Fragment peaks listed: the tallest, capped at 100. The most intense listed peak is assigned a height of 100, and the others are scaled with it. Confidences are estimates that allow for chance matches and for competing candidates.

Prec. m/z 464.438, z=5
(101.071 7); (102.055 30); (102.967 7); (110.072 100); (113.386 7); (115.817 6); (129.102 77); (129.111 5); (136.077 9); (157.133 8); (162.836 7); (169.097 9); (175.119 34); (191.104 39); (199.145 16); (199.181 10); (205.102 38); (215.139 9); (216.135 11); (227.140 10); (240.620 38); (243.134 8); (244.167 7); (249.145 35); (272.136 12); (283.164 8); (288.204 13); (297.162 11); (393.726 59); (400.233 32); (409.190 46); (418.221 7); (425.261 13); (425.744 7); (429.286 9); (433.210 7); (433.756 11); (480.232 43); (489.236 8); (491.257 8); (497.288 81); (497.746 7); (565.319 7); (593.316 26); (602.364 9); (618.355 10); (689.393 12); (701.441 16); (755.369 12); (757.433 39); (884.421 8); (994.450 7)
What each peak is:
y1 +R: 175.119
y2 +L: 288.204
y3 +H: 425.261
b2 +RD: 272.136
b3 +H: 409.190
b3++: 205.102
b4 +A: 480.232
b4++: 240.620
b5 +L: 593.316
b5++: 297.162
b7++ +LE: 418.221
a5: 565.319
imm Q: 101.071
imm E: 102.055
imm H: 110.072
Assignment: RDHALLEEQSKQQSNEHLR, 0.99
Elemental formula: C95H156N34O34
Backbone bonds with an ion: 8 of 18
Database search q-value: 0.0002
Protein: Alpha-actinin-4 (ACTN4, O43707)

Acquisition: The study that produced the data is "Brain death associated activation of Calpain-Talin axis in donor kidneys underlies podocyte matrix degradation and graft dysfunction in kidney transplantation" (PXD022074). Sample organism: Homo sapiens. Recorded for this sample: run type: fraction series; material: kidney cortex biopsy, pooled; fraction: gel slice 08. Proteins were subjected to digestion with trypsin. For these measurements the instrument was Q Exactive HF.